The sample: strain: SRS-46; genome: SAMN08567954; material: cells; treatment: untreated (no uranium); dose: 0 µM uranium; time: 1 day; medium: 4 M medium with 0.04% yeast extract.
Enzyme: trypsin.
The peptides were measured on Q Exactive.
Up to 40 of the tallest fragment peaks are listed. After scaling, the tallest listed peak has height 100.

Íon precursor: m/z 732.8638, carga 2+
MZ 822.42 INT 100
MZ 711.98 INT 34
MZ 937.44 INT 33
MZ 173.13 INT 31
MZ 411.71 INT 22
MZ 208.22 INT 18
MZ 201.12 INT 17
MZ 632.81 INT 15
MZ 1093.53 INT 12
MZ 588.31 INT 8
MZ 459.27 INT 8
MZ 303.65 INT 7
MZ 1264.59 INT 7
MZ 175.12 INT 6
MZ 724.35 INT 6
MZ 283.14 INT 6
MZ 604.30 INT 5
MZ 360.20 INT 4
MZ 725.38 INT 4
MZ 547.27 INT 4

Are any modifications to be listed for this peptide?
Negative.

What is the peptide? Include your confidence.
SLGNGVDPHEVANR, probability 0.99

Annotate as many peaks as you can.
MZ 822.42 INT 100 [y(7)]
MZ 711.98 INT 34 [none]
MZ 937.44 INT 33 [y(8)]
MZ 173.13 INT 31 [a(2)]
MZ 411.71 INT 22 [y(7)^2+]
MZ 208.22 INT 18 [none]
MZ 201.12 INT 17 [b(2)]
MZ 632.81 INT 15 [y(12)^2+]
MZ 1093.53 INT 12 [y(10)]
MZ 588.31 INT 8 [y(5)]
MZ 459.27 INT 8 [y(4)]
MZ 303.65 INT 7 [none]
MZ 1264.59 INT 7 [y(12)]
MZ 175.12 INT 6 [y(1)]
MZ 724.35 INT 6 [precursor-NH3^2+]
MZ 283.14 INT 6 [none]
MZ 604.30 INT 5 [y(11)^2+]
MZ 360.20 INT 4 [y(3)]
MZ 725.38 INT 4 [y(6)]
MZ 547.27 INT 4 [y(10)^2+]

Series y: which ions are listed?
y1, y3, y4, y5, y6, y7, y8, y10, y11 and y12.

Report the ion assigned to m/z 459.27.
For m/z 459.27, the assignment is y(4): the last 4 residues (VANR), charge 1+.

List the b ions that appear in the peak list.
b2.